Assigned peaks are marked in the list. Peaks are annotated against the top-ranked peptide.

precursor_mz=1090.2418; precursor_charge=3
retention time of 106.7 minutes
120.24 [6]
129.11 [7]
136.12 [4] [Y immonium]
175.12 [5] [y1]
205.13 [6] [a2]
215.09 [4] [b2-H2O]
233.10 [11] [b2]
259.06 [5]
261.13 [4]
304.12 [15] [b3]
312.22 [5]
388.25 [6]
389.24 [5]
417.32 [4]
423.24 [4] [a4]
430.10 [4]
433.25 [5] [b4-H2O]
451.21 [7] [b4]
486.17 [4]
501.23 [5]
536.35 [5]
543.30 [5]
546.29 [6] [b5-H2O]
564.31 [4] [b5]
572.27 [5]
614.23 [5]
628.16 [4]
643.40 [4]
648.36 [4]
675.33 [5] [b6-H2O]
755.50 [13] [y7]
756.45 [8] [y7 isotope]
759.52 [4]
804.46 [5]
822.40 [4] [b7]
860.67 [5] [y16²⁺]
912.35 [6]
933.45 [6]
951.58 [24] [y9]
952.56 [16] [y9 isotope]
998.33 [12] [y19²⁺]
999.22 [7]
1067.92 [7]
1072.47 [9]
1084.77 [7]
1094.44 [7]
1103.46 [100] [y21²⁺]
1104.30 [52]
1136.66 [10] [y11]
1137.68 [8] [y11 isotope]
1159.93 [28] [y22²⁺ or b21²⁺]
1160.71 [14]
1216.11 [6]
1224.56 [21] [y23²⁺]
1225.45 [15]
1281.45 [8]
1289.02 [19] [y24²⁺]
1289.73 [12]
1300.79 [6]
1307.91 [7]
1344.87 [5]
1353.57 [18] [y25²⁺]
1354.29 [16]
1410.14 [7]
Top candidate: TMAFLEEELPITACGVYTYGKPVPGLVTLR
Match confidence: very high, 99%
Also possible: -
Modified residues: none; Formula: C150H238N34O43S2; Calculated mass: 3267.6923 Da; Intensity explained: 55%; Backbone bonds with an ion: 13 of 29; Protein match: Pregnancy zone protein (Pzp, Q61838); Protein's organism: Mus musculus; Neutral mass: 3267.704 Da; Order taken from the database: T1-M2, E8-L9, P10-I11, T12-C14, G15-Y19, G20-K21, P22-V23, P24-L29

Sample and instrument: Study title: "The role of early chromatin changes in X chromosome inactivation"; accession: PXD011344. Derived from Mus musculus. Sample details: strain: TX1072 female embryonic stem cell line or derived clone; material: embryonic stem cell nuclear extract; extract: anti-FLAG immunoprecipitation, on-bead digest. Proteins were digested with trypsin. MS2 spectra: HCD, acquired on Orbitrap Fusion. Low-resolution MS/MS; allow 0.5 m/z on fragment masses.